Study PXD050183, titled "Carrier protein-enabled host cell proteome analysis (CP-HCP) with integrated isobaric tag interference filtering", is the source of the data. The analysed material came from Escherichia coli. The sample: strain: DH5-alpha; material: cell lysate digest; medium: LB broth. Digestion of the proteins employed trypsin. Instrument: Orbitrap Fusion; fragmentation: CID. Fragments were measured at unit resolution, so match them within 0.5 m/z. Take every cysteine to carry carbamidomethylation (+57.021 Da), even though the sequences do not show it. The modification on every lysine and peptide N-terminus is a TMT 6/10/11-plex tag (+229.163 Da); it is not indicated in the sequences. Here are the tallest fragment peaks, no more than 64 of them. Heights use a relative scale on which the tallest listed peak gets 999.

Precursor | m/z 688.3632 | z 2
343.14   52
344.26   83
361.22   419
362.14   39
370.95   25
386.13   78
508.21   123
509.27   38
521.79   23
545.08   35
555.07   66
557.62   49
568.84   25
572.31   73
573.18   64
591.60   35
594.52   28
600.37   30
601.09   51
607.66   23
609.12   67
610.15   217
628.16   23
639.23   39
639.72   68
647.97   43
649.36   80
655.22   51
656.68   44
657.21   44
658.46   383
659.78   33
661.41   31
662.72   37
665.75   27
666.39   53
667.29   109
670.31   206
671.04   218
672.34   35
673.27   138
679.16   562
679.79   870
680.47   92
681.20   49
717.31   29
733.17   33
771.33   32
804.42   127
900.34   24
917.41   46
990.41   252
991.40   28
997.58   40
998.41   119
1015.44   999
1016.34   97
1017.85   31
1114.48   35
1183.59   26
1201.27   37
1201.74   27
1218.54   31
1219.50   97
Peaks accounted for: 361.22 (y3); 717.31 (y7); 804.42 (y8); 990.41 (y10); 572.31 (b3); 1015.44 (b8); 508.21 (b8++); 1114.48 (b9); 343.14 (y3-H2O); 998.41 (b8-NH3); 1183.59 (b10-H2O); 679.79 (precursor-H2O++); 362.14 (y3 isotope); 991.40 (y10 isotope); 1016.34 (b8 isotope)
Rank 1: RGESSGPDVSR
Est. probability: 0.99
Runners-up: none close
Chemical formula: C52[13C]4H95N18[15N]O21
Matched intensity: 47%
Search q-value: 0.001
From protein: ATP-dependent protease ATPase subunit HslU (hslU, P0A6H6)
Observed mass: 1374.712 Da
Order not shown by the fragments: G2-E3, S5-D8, S10-R11